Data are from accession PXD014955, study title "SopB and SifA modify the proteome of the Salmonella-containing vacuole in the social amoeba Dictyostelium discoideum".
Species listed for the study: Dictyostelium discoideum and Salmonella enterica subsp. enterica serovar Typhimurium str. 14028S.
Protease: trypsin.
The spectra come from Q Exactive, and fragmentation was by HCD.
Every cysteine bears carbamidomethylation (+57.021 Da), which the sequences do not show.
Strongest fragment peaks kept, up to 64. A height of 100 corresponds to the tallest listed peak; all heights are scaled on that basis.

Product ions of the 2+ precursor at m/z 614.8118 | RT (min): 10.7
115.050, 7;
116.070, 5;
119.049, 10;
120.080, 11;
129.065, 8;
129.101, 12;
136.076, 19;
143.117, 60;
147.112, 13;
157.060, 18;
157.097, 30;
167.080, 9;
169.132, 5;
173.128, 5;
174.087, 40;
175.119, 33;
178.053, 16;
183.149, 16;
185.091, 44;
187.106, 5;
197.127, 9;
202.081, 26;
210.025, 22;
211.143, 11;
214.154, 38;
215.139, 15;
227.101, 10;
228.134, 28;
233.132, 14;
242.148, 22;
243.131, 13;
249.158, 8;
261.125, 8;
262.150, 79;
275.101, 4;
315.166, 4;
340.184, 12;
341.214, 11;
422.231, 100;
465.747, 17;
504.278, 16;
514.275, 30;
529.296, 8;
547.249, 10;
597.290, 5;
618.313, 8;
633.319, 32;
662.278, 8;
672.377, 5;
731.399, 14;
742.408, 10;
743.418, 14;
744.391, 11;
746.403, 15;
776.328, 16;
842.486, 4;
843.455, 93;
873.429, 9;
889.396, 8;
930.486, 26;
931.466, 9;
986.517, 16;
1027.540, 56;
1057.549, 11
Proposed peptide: NSPSPIETLDR (confidence 99%)
Formula: C51H85N15O20; Monoisotopic mass: 1227.6095 Da; Precursor error: -0.4 ppm; Bond coverage: 7 of 10; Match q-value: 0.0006; Species: Dictyostelium discoideum; Precursor neutral mass: 1227.609 Da; Residues the ladder does not order: N1-S2, T8-D10
What each peak is: {"y7++": 422.231, "y7": 843.455, "y9": 1027.540, "a2": 174.087, "y1": 175.119, "y5": 633.319, "y9++": 514.275, "y8": 930.486, "b2": 202.081, "y8++": 465.747, "y4": 504.278, "y6": 746.403, "int. PIE": 340.184}